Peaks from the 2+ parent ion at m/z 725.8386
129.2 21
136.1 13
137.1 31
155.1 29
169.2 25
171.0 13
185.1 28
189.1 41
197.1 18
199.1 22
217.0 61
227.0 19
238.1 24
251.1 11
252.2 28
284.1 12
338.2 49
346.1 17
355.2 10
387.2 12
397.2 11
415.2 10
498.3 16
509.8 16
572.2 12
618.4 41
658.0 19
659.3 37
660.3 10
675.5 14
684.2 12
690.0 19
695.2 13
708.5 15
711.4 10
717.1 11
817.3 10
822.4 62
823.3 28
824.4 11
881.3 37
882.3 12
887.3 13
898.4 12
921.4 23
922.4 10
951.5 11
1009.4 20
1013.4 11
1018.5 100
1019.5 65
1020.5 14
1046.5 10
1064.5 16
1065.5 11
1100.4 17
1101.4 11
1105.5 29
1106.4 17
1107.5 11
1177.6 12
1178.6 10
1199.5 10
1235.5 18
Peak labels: y1 +R[Label:13C(6)15N(4)] 185.1, y2 +V 284.1, y5 +NSS 572.2, y6 +S 659.3, y7 +Y 822.4, y8 +V 921.4, y9 +P 1018.5, y9^2 509.8, y10 +S 1105.5, b2 +SE 217.0, b3 +E 346.1, b2-H2O 199.1, a2 189.1, precursor-H2O^2 717.1, Y immonium 136.1, y6 iso1 660.3, y7 iso1 823.3, y8 iso1 922.4, y9 iso1 1019.5, y10 iso1 1106.4
Top candidate: SEESPVYSNSSVR[Label:13C(6)15N(4)]
Certainty: 99%
Mods: a heavy SILAC label on R13; Precursor mass error: +1.1 ppm; Share of listed intensity explained: 45%; Cleavages seen: 9 of 12; Protein: Centromere protein C (CENPC, Q03188); Species: Homo sapiens; Order taken from the database: S1-E2, N9-S11

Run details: Sample organism: Homo sapiens. The instrument in this experiment was Orbitrap Fusion. Fragment m/z values are accurate only to about 0.5.